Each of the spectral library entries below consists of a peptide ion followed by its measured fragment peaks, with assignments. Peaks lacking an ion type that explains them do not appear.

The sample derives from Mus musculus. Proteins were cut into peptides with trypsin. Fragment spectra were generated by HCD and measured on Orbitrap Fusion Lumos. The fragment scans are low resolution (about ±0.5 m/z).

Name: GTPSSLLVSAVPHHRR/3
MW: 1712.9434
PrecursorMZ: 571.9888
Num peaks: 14
131.0 84 a2
157.1 88 y1-H2O
158.9 121 b2
175.2 75 y1
343.2 57 b4
480.2 84 y8++
519.4 980 y14+++
643.0 133 y11++
686.6 495 y12++
730.1 539 y13++
770.5 81 b15++
778.7 999 y14++
854.5 31 y7-H2O
942.5 22 y8-NH3
Chance of being right: 0.99

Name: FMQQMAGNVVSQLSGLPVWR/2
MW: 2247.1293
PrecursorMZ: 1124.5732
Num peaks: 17
159.0 119 imm W
175.1 268 y1
251.1 97 a2
361.2 234 y2
557.4 999 y4
558.4 208 y4 M+1
727.5 161 y6
814.4 315 y7
927.6 174 y8
1055.7 134 y9
1142.8 473 y10
1143.8 195 y10 M+1
1241.8 425 y11
1340.8 114 y12
1511.8 141 y14
1512.8 98 y14 M+1
1582.9 278 y15
Chance of being right: 0.99